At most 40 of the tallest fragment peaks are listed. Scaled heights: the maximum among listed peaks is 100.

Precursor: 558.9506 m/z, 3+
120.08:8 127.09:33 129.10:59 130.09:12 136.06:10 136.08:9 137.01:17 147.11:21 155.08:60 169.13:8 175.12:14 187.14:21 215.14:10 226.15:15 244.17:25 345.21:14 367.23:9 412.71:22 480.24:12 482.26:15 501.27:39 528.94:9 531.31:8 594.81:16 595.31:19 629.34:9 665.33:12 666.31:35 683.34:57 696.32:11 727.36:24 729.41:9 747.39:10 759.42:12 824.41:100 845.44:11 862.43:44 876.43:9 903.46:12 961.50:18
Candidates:
1. PGLVDSNPAPPEPQEK: very high
PTMs: none
Monoisotopic mass: 1673.8261 Da
Explained intensity: 58%
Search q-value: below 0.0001
Annotated peaks:
a2+	127.09
y1-H2O+	129.10
y1-NH3+	130.09
y1+	147.11
b2+	155.08
b4+	367.23
y7++	412.71
b5+	482.26
y4+	501.27
b7-H2O+	665.33
b7-NH3+	666.31
b7+	683.34
y6+	727.36
y7+	824.41

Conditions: The study's record names Macaca mulatta and Rattus norvegicus. Proteins were digested with trypsin. The instrument was Q Exactive.